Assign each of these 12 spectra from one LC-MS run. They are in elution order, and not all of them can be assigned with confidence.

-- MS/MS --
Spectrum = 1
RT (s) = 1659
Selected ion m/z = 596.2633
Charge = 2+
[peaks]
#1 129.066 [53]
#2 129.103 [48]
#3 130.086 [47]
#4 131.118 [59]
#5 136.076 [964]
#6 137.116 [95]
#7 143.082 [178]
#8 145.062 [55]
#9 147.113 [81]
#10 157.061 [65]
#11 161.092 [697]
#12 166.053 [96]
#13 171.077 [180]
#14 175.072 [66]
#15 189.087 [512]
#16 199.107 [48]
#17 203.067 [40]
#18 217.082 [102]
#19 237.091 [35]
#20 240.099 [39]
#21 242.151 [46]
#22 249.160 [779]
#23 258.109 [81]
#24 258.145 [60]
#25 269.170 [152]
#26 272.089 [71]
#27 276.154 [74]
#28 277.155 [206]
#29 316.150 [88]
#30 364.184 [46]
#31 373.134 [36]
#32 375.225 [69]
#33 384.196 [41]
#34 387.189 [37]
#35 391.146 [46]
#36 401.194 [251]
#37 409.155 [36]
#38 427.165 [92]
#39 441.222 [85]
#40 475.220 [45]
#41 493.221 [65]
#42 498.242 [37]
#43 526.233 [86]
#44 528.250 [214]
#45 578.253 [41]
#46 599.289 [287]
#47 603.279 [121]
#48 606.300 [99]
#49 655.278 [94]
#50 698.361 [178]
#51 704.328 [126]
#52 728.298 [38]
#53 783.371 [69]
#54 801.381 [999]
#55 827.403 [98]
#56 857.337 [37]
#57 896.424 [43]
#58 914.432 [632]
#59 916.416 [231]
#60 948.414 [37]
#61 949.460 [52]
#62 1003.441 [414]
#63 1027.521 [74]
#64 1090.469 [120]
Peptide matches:
1) TSSDPTC[+125.0477]VEK	fairly confident
Taxon: Homo sapiens
Explained peaks: 129.103 = y1-H2O; 130.086 = y1-NH3; 147.113 = y1; 157.061 = int SS-H2O; 161.092 = a2; 171.077 = b2-H2O; 175.072 = int SS; 189.087 = b2; 199.107 = int PT; 203.067 = int SD; 258.109 = b3-H2O; 258.145 = y2-H2O; 276.154 = y2; 373.134 = b4-H2O; 375.225 = y3; 391.146 = b4; 401.194 = y6²⁺; 409.155 = int PTC[+125.0477]-H2O; 427.165 = int PTC[+125.0477]; 493.221 = y8-H2O²⁺; 526.233 = int PTC[+125.0477]V; 603.279 = y4; 655.278 = int PTC[+125.0477]VE; 704.328 = y5; 783.371 = y6-H2O; 801.381 = y6; 916.416 = y7; 1003.441 = y8; 1090.469 = y9

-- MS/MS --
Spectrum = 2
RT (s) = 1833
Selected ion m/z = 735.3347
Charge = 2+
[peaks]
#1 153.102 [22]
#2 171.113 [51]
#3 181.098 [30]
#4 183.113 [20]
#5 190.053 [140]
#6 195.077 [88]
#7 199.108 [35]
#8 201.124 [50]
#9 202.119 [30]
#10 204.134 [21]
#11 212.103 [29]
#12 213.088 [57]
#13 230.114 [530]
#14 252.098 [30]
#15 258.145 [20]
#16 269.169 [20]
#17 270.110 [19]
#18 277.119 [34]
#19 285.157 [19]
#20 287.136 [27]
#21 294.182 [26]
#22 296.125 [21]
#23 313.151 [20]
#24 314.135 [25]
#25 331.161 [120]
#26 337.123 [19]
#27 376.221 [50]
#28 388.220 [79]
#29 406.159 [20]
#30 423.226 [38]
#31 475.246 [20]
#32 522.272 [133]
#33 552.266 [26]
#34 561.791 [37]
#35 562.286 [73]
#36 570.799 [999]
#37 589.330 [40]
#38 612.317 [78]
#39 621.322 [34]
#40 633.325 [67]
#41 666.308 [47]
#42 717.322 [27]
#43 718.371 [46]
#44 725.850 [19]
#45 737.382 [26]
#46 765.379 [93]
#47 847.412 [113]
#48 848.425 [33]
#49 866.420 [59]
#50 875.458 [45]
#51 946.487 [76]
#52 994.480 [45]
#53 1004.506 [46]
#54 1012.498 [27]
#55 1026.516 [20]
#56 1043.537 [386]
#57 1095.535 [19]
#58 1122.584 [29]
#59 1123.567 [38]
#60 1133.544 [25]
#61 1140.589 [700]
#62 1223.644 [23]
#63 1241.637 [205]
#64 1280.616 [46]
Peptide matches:
1) [Acetyl]-M[Oxidation]FEEK[GG]ASSPSGK	fairly confident
Molecular formula: C61H96N16O24S
Bonds covered: 9 of 11
Taxon: Homo sapiens
Explained peaks: 190.053 = b1; 204.134 = y2; 337.123 = b2; 388.220 = y4; 475.246 = y5; 562.286 = y6; 633.325 = y7; 875.458 = y8; 1004.506 = y9; 1133.544 = y10; 1280.616 = y11
Likely co-fragmented peptide: TQTPPVEENVTQK (2+, m/z 735.88): 230.114 = b2; 331.161 = b3; 376.221 = y3; 589.330 = y5; 718.371 = y6; 847.412 = y7; 946.487 = y8; 1043.537 = y9; 1095.535 = b10; 1140.589 = y10; 1241.637 = y11

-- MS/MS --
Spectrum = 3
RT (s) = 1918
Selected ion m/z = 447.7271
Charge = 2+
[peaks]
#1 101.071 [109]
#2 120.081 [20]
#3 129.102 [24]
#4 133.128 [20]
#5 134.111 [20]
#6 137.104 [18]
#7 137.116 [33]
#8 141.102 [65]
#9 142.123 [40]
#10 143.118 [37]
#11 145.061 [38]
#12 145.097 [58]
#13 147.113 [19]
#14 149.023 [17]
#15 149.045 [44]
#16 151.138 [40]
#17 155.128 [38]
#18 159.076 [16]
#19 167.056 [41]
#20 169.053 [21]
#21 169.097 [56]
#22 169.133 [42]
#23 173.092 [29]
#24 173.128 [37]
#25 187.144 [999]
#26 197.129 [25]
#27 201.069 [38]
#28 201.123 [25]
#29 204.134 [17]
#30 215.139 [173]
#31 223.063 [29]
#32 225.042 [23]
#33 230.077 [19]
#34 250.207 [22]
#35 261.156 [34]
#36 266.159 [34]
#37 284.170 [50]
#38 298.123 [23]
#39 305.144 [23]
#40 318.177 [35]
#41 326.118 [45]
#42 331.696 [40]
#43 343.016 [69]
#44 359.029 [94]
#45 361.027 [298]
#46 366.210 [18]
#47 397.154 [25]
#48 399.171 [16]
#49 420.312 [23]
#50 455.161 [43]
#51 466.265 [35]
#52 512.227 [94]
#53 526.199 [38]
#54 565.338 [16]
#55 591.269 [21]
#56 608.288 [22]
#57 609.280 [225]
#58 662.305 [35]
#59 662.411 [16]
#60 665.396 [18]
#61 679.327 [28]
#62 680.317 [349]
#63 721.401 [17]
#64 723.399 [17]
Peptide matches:
1) TIAC[+125.0477]PHK	leaning
2) TIAPC[+125.0477]HK	doubtful
Explained peaks under the best match: 129.102 = y1-H2O; 147.113 = y1; 187.144 = a2; 197.129 = b2-H2O; 215.139 = b2; 266.159 = y2-H2O; 284.170 = y2; 298.123 = int C[+125.0477]P-CO; 305.144 = y4²⁺; 326.118 = int C[+125.0477]P; 397.154 = int AC[+125.0477]P; 591.269 = y4-H2O; 609.280 = y4; 680.317 = y5

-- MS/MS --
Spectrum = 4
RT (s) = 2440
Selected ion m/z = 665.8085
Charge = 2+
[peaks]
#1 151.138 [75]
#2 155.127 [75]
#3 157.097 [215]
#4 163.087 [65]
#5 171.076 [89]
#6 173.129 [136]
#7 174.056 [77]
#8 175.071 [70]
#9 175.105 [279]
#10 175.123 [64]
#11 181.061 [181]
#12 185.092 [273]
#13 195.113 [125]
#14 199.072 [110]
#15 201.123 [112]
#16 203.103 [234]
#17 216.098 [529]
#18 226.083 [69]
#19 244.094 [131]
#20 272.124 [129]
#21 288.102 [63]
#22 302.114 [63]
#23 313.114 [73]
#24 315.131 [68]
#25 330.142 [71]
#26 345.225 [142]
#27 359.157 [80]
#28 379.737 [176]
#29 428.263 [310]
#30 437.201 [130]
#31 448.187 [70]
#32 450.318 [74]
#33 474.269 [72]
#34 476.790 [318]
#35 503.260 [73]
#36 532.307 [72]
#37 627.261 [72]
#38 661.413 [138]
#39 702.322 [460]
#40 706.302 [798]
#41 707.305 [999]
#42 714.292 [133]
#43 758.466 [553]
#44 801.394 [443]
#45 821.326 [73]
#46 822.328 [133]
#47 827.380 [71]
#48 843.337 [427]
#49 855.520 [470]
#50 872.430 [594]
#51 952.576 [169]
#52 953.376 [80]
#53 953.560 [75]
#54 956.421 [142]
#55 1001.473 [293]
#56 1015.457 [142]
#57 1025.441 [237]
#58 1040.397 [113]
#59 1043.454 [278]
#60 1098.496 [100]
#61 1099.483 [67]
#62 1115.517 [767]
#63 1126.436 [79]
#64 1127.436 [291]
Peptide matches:
1) SQNEAVC[+125.0477]EGLR	fairly confident
Taxon: Homo sapiens
Explained peaks: 199.072 = b2-NH3; 216.098 = b2; 313.114 = b3-NH3; 315.131 = int NEA; 330.142 = b3; 345.225 = y3; 474.269 = y4; 702.322 = y5; 801.394 = y6; 872.430 = y7; 1001.473 = y8; 1098.496 = y9-NH3; 1115.517 = y9
Likely co-fragmented peptide: TTSSMDPGDMMR (2+, m/z 664.77): 203.103 = b2; 437.201 = y3; 706.302 = y6; 821.326 = y7; 1126.436 = y10

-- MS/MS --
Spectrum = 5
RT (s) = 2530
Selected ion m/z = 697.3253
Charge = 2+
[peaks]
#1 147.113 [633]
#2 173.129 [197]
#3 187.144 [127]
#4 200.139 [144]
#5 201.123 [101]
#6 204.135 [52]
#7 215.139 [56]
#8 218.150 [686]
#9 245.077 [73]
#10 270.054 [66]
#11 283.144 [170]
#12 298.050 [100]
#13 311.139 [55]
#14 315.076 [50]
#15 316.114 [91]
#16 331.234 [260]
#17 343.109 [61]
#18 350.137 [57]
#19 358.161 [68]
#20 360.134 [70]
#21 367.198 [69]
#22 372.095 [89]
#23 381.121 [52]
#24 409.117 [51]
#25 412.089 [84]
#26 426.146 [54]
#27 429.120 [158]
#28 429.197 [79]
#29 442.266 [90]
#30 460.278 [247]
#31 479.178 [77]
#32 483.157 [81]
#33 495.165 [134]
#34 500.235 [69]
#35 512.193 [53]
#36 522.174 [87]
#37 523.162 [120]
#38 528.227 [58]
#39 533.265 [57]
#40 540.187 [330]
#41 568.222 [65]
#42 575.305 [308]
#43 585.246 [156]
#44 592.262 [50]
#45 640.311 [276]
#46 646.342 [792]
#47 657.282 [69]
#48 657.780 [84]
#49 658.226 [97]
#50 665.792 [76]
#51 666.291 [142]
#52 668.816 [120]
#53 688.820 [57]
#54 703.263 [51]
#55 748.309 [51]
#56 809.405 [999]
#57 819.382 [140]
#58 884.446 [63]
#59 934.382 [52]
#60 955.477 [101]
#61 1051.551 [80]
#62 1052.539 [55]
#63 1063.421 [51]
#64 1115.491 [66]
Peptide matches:
1) C[+125.0477]NK[+114.0429]YADELAK	fairly confident
Taxon: Homo sapiens
Explained peaks: 147.113 = y1; 200.139 = y2-H2O; 201.123 = y2-NH3; 218.150 = y2; 245.077 = int DE; 316.114 = int ADE; 331.234 = y3; 343.109 = b2; 350.137 = int YAD; 358.161 = int DEL; 429.197 = int ADEL; 442.266 = y4-H2O; 460.278 = y4; 479.178 = int YADE; 568.222 = b3-NH3; 575.305 = y5; 585.246 = b3; 646.342 = y6; 688.820 = precursor-NH3²⁺; 748.309 = b4; 809.405 = y7; 934.382 = b6; 1051.551 = y8; 1063.421 = b7

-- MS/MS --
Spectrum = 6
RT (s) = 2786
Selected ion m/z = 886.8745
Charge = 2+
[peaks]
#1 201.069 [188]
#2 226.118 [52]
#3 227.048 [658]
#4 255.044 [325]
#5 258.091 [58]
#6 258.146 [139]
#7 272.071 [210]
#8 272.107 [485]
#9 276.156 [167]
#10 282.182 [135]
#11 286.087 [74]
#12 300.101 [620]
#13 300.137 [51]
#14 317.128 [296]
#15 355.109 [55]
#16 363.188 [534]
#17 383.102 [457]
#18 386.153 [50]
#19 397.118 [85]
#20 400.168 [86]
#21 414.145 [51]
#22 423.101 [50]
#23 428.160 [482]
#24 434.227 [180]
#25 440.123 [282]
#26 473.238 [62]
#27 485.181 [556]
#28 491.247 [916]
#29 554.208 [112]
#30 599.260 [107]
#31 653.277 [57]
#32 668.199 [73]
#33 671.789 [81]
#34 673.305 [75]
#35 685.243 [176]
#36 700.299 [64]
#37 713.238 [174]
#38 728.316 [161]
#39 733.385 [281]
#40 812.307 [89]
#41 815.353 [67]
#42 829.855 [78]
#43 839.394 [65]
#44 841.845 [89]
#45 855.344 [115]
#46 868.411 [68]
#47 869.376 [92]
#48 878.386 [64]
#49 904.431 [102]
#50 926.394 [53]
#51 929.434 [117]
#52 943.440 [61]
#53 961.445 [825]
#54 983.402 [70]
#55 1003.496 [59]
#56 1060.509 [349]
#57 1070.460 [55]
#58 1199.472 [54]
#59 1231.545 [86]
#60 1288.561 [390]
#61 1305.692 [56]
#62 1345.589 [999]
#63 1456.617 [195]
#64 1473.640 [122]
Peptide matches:
1) C[+125.0477]AQGC[+125.0477]VC[+125.0477]K[+114.0429]GASEK	fairly confident
Explained peaks: 201.069 = a1; 258.091 = int GC[+125.0477]-CO; 258.146 = y2-H2O; 272.107 = a2; 276.156 = y2; 286.087 = int GC[+125.0477]; 300.101 = b2; 363.188 = y3; 400.168 = a3; 414.145 = int QGC[+125.0477]; 428.160 = b3; 434.227 = y4; 473.238 = y5-H2O; 485.181 = b4; 491.247 = y5; 599.260 = int C[+125.0477]K[+114.0429]GA; 685.243 = a5; 713.238 = b5; 728.316 = y11-H2O²⁺; 733.385 = y6; 812.307 = b6; 961.445 = y7; 1060.509 = y8; 1288.561 = y9; 1345.589 = y10; 1456.617 = y11-NH3; 1473.640 = y11

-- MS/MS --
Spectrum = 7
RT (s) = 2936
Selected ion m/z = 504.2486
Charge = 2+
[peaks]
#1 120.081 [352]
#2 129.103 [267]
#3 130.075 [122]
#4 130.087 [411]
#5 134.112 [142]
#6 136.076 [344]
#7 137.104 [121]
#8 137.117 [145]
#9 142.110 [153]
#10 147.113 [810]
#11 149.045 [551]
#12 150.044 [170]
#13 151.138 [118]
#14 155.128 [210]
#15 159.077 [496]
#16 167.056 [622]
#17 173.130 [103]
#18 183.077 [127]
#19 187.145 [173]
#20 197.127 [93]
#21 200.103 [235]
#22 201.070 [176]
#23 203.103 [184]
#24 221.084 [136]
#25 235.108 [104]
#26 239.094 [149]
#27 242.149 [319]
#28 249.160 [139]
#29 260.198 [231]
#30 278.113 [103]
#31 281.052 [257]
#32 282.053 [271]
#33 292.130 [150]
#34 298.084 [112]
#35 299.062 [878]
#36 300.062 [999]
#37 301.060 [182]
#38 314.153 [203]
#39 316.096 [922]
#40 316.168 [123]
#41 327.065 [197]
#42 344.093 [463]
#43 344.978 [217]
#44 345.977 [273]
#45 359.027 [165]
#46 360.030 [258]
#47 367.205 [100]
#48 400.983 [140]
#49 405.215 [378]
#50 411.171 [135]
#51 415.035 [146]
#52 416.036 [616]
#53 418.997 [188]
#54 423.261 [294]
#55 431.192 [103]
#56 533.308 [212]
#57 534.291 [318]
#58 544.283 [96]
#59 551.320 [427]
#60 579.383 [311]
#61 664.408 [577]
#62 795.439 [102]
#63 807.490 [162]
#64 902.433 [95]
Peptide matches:
1) DC[+125.0477]IQYIK	fairly confident
Taxon: Homo sapiens
Explained peaks: 129.103 = y1-H2O; 130.087 = y1-NH3; 136.076 = imm. Y; 147.113 = y1; 260.198 = y2; 316.096 = a2; 344.093 = b2; 405.215 = int IQY; 423.261 = y3; 533.308 = y4-H2O; 534.291 = y4-NH3; 551.320 = y4; 664.408 = y5

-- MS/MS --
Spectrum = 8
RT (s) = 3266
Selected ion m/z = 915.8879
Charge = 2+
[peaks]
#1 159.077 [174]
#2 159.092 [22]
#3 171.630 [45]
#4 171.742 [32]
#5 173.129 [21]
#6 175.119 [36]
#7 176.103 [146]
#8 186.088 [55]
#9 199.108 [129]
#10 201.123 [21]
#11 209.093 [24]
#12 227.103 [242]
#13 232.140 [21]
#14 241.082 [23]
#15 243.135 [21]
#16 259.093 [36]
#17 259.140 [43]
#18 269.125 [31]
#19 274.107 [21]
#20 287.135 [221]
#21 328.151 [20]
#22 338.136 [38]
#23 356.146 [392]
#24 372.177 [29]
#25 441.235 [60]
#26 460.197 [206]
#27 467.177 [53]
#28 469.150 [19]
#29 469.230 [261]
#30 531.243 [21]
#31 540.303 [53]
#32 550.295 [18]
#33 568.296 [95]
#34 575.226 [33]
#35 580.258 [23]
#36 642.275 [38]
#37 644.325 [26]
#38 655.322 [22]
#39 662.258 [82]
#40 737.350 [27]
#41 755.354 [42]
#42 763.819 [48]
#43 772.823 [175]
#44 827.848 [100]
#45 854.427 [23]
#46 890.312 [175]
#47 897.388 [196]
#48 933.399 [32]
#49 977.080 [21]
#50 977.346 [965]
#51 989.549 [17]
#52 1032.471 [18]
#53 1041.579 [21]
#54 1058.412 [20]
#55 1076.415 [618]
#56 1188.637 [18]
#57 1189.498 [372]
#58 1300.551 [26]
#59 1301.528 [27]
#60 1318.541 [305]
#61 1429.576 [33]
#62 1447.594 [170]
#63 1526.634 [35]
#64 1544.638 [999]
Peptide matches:
1) TGQPEELVSC[+125.0477]SDC[+125.0477]GR	fairly confident
Taxon: Homo sapiens
Explained peaks: 159.077 = b2; 175.119 = y1; 186.088 = int GQ; 199.108 = int PE-CO; 209.093 = int PE-H2O; 227.103 = int PE; 232.140 = y2; 241.082 = int EE-H2O; 243.135 = int EL; 259.093 = int EE; 259.140 = a3; 269.125 = b3-H2O; 287.135 = b3; 338.136 = int PEE-H2O; 356.146 = int PEE; 372.177 = int EEL; 460.197 = y3; 469.230 = int PEEL; 568.296 = int PEELV; 575.226 = y4; 642.275 = b6; 662.258 = y5; 737.350 = b7-H2O; 755.354 = b7; 763.819 = y12-H2O²⁺; 772.823 = y12²⁺; 827.848 = y13-H2O²⁺; 854.427 = b8; 890.312 = y6; 977.346 = y7; 1058.412 = y8-H2O; 1076.415 = y8; 1189.498 = y9; 1318.541 = y10; 1429.576 = y11-H2O; 1447.594 = y11; 1526.634 = y12-H2O; 1544.638 = y12

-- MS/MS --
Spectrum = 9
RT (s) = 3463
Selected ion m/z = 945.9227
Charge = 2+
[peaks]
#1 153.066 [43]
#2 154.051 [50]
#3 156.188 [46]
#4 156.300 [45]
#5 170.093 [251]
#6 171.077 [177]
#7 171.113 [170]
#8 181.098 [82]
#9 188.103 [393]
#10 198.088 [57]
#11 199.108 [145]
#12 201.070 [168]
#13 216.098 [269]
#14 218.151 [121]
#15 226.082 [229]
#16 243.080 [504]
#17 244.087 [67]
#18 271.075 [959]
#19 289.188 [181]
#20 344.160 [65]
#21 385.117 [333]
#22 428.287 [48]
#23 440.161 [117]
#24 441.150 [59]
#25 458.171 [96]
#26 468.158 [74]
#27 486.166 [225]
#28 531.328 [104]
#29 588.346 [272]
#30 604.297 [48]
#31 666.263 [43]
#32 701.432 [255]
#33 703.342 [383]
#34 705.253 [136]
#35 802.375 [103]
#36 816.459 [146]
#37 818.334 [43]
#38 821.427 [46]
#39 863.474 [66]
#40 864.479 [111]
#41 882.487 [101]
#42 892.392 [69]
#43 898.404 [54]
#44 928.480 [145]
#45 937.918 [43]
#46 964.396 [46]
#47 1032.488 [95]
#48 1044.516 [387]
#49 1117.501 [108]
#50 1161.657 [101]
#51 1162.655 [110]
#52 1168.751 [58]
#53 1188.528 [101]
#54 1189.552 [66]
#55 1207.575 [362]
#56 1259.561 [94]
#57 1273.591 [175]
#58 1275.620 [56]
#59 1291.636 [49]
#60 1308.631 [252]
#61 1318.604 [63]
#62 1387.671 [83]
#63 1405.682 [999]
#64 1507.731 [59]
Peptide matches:
1) [+42.0106]-C[+125.0477]NTPTYC[+125.0477]DLGK[+114.0429]AAK	fairly confident
Taxon: Homo sapiens
Explained peaks: 171.113 = int LG; 181.098 = int TP-H2O; 188.103 = int NT-CO; 198.088 = int NT-H2O; 199.108 = int TP; 216.098 = int NT; 218.151 = y2; 243.080 = a1; 271.075 = b1; 289.188 = y3; 385.117 = b2; 458.171 = a3; 468.158 = b3-H2O; 486.166 = b3; 531.328 = y4; 588.346 = y5; 604.297 = y9²⁺; 666.263 = b5-H2O; 701.432 = y6; 703.342 = y11²⁺; 705.253 = int PTYC[+125.0477]D; 802.375 = y13-NH3²⁺; 816.459 = y7; 1044.516 = y8; 1207.575 = y9; 1308.631 = y10; 1387.671 = y11-H2O; 1405.682 = y11

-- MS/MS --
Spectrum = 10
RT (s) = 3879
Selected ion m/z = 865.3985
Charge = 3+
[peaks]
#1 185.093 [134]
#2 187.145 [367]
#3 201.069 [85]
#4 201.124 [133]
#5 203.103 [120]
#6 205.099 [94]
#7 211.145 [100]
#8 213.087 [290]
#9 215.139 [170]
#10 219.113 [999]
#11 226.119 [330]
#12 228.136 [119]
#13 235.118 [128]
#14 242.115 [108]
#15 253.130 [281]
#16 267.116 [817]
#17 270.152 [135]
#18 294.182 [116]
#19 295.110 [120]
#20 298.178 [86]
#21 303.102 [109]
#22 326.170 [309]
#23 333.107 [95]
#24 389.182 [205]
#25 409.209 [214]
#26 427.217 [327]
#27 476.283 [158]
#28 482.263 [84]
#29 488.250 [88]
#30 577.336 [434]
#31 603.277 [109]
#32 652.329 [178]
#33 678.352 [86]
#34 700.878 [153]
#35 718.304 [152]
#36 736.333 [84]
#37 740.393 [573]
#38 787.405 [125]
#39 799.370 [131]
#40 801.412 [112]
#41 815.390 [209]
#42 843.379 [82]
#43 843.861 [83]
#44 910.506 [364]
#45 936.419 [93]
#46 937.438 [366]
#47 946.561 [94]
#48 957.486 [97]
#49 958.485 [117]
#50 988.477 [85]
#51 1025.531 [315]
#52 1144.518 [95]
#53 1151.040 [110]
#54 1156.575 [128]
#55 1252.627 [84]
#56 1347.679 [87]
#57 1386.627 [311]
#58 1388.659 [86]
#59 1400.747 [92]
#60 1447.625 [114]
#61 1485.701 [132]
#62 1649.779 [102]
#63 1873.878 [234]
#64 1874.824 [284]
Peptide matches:
1) YMPDLTPQYVDDMDGLYTK[GG]SK	leaning
2) YMPDLTPQYVDDMDGLYTKSK[GG]	doubtful
Taxon: Homo sapiens
Explained peaks under the best match: 267.116 = a2; 295.110 = b2; 389.182 = int PQY; 476.283 = y3; 488.250 = int PQYV; 577.336 = y4; 603.277 = int PQYVD; 652.329 = int PDLTPQ; 718.304 = int PQYVDD; 740.393 = y5; 910.506 = y7; 937.438 = y15²⁺; 1025.531 = y8; 1156.575 = y9; 1386.627 = y11; 1485.701 = y12; 1873.878 = y15

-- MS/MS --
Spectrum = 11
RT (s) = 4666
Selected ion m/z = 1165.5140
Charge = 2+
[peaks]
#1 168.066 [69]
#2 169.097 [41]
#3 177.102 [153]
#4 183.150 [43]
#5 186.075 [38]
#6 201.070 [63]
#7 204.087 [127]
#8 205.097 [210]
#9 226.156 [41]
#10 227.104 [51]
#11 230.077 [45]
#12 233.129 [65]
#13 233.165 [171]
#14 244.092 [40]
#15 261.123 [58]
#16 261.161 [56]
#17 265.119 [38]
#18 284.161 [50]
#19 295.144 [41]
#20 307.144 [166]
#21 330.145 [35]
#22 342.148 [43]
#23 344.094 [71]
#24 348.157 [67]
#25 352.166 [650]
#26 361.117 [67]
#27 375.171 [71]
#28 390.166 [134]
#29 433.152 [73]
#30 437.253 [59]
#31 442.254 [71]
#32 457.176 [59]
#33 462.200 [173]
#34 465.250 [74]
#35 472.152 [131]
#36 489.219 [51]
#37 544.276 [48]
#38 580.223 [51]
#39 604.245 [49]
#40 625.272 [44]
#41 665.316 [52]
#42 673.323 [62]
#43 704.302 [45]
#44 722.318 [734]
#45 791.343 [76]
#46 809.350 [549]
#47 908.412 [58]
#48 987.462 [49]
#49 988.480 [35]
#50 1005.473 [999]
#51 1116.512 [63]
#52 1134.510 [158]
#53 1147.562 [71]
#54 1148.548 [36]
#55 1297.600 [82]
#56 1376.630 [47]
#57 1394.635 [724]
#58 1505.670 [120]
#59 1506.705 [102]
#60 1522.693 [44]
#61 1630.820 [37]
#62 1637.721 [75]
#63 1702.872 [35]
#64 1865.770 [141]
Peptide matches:
1) GFFIC[+125.0477]DQPYEPVSPYSC[+125.0477]K	fairly confident
Taxon: Homo sapiens
Explained peaks: 177.102 = a2; 205.097 = b2; 227.104 = int EP; 233.129 = int PY-CO; 233.165 = int FI-CO; 244.092 = int DQ; 261.123 = int PY; 261.161 = int FI; 284.161 = int PVS; 295.144 = int FF; 330.145 = int SPY-H2O; 342.148 = int IC[+125.0477]; 344.094 = int C[+125.0477]D; 348.157 = int SPY; 352.166 = b3; 375.171 = y2; 390.166 = int PYE; 437.253 = a4; 457.176 = int IC[+125.0477]D; 462.200 = y3; 465.250 = b4; 472.152 = int C[+125.0477]DQ; 489.219 = int FIC[+125.0477]; 544.276 = int PVSPY; 604.245 = int FIC[+125.0477]D; 625.272 = y4; 673.323 = int PYEPVS; 704.302 = y5-H2O; 722.318 = y5; 791.343 = y6-H2O; 809.350 = y6; 908.412 = y7; 987.462 = y8-H2O; 1005.473 = y8; 1116.512 = y9-H2O; 1134.510 = y9; 1376.630 = y11-H2O; 1394.635 = y11; 1505.670 = y12-NH3; 1522.693 = y12; 1637.721 = y13; 1865.770 = y14

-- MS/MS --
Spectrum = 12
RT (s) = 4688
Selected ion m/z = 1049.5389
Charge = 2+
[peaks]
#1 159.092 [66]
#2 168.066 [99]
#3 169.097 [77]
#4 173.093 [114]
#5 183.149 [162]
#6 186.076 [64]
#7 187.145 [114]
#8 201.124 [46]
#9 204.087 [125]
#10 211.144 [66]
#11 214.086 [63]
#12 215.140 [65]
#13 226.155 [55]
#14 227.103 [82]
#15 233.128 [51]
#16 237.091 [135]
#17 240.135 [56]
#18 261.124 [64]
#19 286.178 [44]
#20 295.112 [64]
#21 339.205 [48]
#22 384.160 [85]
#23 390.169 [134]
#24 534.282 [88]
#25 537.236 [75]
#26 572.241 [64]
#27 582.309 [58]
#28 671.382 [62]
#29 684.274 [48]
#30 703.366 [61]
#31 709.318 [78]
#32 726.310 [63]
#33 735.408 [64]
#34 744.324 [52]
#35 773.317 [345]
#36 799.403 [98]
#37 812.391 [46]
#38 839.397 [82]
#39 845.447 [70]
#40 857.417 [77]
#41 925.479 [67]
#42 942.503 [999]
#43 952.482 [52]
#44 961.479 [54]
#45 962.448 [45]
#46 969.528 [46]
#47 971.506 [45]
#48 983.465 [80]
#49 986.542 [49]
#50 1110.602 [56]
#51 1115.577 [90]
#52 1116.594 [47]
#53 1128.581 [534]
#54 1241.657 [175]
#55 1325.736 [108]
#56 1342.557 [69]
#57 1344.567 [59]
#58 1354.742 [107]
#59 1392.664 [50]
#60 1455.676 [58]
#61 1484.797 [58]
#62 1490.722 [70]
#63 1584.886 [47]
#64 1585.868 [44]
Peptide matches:
1) TALC[+125.0477]TELLWPSSPASLQR	fairly confident
Taxon: Homo sapiens
Explained peaks: 159.092 = imm. W; 169.097 = int PA; 173.093 = b2; 201.124 = int SL; 286.178 = b3; 572.241 = int LC[+125.0477]TE; 671.382 = y6; 726.310 = b6-H2O; 744.324 = b6; 839.397 = b7-H2O; 845.447 = y8; 857.417 = b7; 925.479 = y9-NH3; 942.503 = y9; 952.482 = b8-H2O; 1128.581 = y10; 1241.657 = y11; 1354.742 = y12

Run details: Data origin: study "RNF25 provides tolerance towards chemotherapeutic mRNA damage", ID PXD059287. Sample species: Homo sapiens. The study asks how cells tolerate RNA damage caused by the chemotherapeutic nucleoside analogue azacytidine, and identifies RNF25 as a resistance factor and GCN1/GCN2 as mediators of the integrated stress response. Triple-SILAC-labelled HAP1 cells of different genotypes (control AAVS, RNF25, GCN1 or GCN2 knockout) were treated with cytidine or azacytidine for 4 hours. Labels were pooled, and ubiquitylome (diGly) and phosphoproteome enrichments were analysed. SILAC HAP1 lysates (RIPA, 500 mM NaCl, sonication) pooled 1:1:1, acetone precipitated, trypsin digested; diGly antibody or TiO2 enrichment, SCX fractionation, StageTips; nanoLC C18 55 cm, DDA top15 HCD on Orbitrap. Proteins were cut into peptides with trypsin. The fragmentation method was HCD, and the measurements were made on Q Exactive Plus.